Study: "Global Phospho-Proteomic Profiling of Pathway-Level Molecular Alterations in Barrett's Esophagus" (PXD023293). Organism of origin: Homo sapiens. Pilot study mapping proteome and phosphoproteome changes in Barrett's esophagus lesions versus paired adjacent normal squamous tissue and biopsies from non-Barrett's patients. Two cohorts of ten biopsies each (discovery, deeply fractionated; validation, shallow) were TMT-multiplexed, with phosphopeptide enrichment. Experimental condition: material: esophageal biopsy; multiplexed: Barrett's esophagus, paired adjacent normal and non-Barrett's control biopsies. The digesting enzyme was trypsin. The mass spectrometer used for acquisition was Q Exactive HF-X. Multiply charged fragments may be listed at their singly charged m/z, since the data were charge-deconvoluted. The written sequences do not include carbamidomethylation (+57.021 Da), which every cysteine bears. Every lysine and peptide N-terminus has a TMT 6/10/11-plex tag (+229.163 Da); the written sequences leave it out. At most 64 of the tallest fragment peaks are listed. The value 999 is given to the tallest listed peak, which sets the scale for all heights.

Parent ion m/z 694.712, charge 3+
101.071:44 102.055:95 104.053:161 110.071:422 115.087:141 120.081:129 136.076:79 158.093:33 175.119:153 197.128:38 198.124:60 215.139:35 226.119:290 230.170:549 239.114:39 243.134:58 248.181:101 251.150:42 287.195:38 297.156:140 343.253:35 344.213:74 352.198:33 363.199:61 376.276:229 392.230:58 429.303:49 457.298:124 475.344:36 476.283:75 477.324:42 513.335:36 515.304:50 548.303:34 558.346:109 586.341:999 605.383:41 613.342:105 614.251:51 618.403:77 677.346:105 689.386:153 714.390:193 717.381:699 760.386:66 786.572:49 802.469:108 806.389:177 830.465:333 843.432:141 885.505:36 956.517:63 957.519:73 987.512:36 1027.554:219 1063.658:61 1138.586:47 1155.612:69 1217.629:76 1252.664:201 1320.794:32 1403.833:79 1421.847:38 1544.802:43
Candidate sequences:
  GGLEMLPQALETHLTSR, probability 0.99
Molecular formula: C87[13C]4H153N24[15N]O28S
Monoisotopic mass: 2081.1142 Da
Cleavages seen: 15 of 16
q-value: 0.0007
Species: Homo sapiens
Measured neutral mass: 2081.114 Da
Fragment annotation: imm(Q) = 101.071, imm(E) = 102.055, imm(M) = 104.053, imm(H) = 110.071, y1-NH3 = 158.093, y1 = 175.119, LT-H2O internal = 197.128, PQ-CO internal = 198.124, LT internal = 215.139, PQ internal = 226.119, tag ion = 230.170, TH internal = 239.114, LE internal = 243.134, HL internal = 251.150, b1 = 287.195, PQA internal = 297.156, b2 = 344.213, THL internal = 352.198, y3 = 363.199, a3 = 429.303, b3 = 457.298, y4 = 476.283, a4 = 558.346, b4 = 586.341, y5 = 613.342, a5 = 689.386, y6 = 714.390, b5 = 717.381, a6 = 802.469, b6 = 830.465, y7 = 843.432, y8 = 956.517, y8 13C = 957.519, y9 = 1027.554, y10-NH3 = 1138.586, y10 = 1155.612, y11 = 1252.664